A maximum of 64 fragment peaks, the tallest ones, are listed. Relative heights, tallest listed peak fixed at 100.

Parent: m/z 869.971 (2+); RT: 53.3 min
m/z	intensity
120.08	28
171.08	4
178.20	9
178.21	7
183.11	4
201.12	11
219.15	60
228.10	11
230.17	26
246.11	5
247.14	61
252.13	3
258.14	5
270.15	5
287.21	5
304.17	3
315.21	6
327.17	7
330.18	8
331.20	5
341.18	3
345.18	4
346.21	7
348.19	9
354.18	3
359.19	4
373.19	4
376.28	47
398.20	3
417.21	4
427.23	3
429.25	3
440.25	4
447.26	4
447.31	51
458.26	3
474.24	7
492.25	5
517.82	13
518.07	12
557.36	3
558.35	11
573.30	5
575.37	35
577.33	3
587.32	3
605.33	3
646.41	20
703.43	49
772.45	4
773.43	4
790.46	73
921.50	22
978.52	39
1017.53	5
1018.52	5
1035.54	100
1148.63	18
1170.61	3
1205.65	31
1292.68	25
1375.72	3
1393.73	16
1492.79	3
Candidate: VFVTSGLGGMSGAQAK[TMT6plex]
P(correct): 99%
Modifications: a TMT 6/10/11-plex tag on K16 | Formula: C73[13C]4H128N19[15N]O23S | Theoretical neutral mass: 1737.9286 Da | Explained intensity: 86% | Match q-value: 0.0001 | Taxon: Mus musculus | Observed mass: 1737.927 Da
Ion assignments:
mz,ion
120.08,imm F
183.11,int(VT-18)
201.12,int(VT)
219.15,a2
228.10,int(TSG-18)
230.17,cleaved tag
246.11,int(TSG)
247.14,b2
258.14,int(SGL)
330.18,int(FVT-18)
345.18,int(VTSG)
346.21,b3
348.19,int(FVT)
359.19,int(TSGL)
376.28,y1
429.25,b4-18
447.26,b4
447.31,y2
557.36,y3-18
558.35,y3-17
573.30,b6-18
575.37,y3
646.41,y4
703.43,y5
772.45,y6-18
773.43,y6-17
790.46,y6
921.50,y7
978.52,y8
1017.53,y9-18
1035.54,y9
1148.63,y10
1205.65,y11
1292.68,y12
1375.72,y13-18
1393.73,y13
1492.79,y14

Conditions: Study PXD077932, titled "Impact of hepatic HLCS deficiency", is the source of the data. This one is from Mus musculus. Conditions of this sample: run type: fraction series; material: liver; genotype: Hlcs floxed; time: 24 h fasted; tmt mix: eGFP-injected control and iCre-injected Hlcs liver knockout; fraction: 6. Proteins were cut into peptides with trypsin. The fragmentation method was HCD, and the measurements were made on Orbitrap Fusion Lumos.